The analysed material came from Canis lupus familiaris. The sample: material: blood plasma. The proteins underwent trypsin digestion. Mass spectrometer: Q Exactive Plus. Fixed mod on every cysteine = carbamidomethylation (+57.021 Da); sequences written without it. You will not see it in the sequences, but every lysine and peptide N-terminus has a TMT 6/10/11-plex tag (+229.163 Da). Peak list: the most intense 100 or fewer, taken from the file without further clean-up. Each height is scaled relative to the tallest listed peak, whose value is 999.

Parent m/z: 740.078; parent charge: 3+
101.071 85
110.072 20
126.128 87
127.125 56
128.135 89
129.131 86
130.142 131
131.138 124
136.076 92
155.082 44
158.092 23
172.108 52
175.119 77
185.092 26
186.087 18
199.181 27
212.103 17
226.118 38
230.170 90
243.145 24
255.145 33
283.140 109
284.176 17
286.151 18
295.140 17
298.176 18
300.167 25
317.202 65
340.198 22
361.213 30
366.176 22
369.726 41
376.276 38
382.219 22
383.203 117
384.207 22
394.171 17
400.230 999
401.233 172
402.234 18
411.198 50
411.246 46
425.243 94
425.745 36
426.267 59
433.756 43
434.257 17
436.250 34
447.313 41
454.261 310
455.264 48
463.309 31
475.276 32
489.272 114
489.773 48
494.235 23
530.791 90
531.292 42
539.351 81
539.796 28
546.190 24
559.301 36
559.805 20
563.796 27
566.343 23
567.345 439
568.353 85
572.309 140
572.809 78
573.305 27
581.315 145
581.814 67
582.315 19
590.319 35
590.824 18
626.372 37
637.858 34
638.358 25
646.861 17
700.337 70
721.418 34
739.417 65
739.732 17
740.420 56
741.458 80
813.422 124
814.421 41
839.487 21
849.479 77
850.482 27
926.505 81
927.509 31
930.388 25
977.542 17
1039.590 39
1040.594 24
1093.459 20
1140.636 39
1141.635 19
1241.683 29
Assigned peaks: y1 = 175.119, y4 = 400.230, y7 = 700.337, y8 = 813.422, y9 = 926.505, y10 = 1039.590, y11 = 1140.636, y12 = 1241.683, b1 = 317.202, b2 = 454.261, b3 = 567.345, b3^2+ = 284.176, b5 = 721.418, b5^2+ = 361.213, b6 = 849.479, b6^2+ = 425.243, b7 = 977.542, b7^2+ = 489.272, b8^2+ = 539.796, b9^2+ = 590.319, b10^2+ = 646.861, y1-NH3 = 158.092, y3-NH3 = 286.151, y4-H2O = 382.219, y4-NH3 = 383.203, b2-H2O = 436.250, b8-H2O^2+ = 530.791, b9-H2O^2+ = 581.315, b10-H2O^2+ = 637.858, a2 = 426.267, a3 = 539.351, int. PG = 155.082, int. GQ = 186.087, int. PGA = 226.118, int. PGQ = 283.140, int. PGQQ = 411.198, Q immonium = 101.071, H immonium = 110.072, cleaved tag = 230.170, tag reporter = 126.128, tag reporter = 127.125, tag reporter = 128.135, tag reporter = 129.131, tag reporter = 130.142, tag reporter = 131.138, y4-NH3 M+1 = 384.207, y4 M+1 = 401.233, y4 M+2 = 402.234, b6^2+ M+1 = 425.745, b2 M+1 = 455.264, b7^2+ M+1 = 489.773, b8-H2O^2+ M+1 = 531.292, b3 M+1 = 568.353, b9-H2O^2+ M+1 = 581.814, b9-H2O^2+ M+2 = 582.315, b9^2+ M+1 = 590.824, b10-H2O^2+ M+1 = 638.358, y8 M+1 = 814.421, b6 M+1 = 850.482, y9 M+1 = 927.509, y10 M+1 = 1040.594, y11 M+1 = 1141.635
Best candidate: SHLPGQQTTLIIQGDPGAR, 0.99
Modifications: only the fixed ones; Elemental formula: C93[13C]4H161N28[15N]O30; Monoisotopic mass: 2217.2069 Da; Observed mass: 2217.212 Da